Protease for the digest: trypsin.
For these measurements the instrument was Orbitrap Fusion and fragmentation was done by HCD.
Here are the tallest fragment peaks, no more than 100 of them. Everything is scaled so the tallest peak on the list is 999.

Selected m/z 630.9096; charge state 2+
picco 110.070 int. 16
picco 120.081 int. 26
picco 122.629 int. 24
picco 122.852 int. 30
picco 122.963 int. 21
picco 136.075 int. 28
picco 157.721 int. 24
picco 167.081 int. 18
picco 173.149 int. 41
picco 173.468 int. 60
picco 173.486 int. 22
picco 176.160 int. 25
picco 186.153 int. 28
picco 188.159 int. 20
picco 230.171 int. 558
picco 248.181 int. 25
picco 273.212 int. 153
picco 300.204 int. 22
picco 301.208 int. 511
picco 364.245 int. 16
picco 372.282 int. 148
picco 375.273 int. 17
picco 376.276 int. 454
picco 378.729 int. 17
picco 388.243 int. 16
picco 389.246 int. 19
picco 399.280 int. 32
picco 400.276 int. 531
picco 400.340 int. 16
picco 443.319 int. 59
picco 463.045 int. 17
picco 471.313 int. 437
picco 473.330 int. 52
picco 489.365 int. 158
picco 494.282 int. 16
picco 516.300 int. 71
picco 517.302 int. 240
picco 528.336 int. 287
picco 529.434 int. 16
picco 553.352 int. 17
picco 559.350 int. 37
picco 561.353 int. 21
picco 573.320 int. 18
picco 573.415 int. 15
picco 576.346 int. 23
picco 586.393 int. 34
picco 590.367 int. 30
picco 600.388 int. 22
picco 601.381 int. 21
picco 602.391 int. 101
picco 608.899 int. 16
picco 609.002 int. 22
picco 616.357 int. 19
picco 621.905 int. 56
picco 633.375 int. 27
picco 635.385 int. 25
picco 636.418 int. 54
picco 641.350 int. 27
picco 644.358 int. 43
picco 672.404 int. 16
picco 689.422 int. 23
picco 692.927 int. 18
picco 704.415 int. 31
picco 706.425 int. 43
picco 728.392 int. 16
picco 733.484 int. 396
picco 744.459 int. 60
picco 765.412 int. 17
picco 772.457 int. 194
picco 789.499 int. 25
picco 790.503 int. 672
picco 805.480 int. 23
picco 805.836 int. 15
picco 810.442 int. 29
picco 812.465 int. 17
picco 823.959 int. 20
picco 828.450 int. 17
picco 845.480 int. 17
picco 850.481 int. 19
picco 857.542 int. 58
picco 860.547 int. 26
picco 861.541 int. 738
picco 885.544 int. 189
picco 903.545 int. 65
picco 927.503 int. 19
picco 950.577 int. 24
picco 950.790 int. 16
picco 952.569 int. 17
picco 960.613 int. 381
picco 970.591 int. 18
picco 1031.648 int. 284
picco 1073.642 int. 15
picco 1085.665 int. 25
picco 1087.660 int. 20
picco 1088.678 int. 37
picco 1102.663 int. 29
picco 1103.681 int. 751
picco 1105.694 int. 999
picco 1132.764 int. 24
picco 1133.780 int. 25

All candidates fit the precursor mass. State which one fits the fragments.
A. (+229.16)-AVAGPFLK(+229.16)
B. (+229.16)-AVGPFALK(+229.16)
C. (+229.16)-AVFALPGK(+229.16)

A, which is (+229.16)-AVAGPFLK(+229.16). Count the b and y ions that match: 12 for A, 8 for B and 6 for C.

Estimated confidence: almost certain, 99%
Annotated peaks:
y1: 376.276
y2: 489.365
y4: 733.484
y5: 790.503
y6: 861.541
y7: 960.613
b1: 301.208
b2: 400.276
b3: 471.313
b4: 528.336
b6: 772.457
b7: 885.544
a1: 273.212
a2: 372.282
a3: 443.319
a6: 744.459
a7: 857.542
p-H2O^2: 621.905
F immonium: 120.081
whole tag: 230.171